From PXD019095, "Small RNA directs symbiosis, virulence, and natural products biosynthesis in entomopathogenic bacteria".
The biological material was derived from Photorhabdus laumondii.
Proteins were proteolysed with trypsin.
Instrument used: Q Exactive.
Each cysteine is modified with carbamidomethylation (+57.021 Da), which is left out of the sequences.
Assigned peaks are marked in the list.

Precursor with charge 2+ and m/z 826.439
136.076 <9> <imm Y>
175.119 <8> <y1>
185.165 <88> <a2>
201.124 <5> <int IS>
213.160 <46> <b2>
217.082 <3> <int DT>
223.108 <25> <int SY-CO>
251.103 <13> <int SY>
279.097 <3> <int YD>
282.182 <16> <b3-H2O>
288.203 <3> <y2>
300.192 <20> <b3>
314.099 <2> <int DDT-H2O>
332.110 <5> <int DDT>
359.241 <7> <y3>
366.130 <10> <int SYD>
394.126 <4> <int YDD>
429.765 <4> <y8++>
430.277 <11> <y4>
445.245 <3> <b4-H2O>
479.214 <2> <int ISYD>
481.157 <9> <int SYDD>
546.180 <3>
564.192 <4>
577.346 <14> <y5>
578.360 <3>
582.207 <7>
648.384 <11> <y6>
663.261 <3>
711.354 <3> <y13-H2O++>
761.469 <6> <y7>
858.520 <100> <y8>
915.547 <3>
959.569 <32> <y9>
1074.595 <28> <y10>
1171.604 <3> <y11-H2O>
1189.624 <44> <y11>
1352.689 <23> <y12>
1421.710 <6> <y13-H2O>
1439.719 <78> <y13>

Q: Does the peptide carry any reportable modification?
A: The answer is no.

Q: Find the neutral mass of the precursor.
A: The m/z less the proton mass (1.00728), all multiplied by 2, is 1650.863 Da.

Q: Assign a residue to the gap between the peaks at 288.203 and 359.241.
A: The gap is 71.038, which matches alanine (A), residue mass 71.037.

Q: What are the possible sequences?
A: VISYDDTPLAFAALR
Confidence in the match: very strong, 99%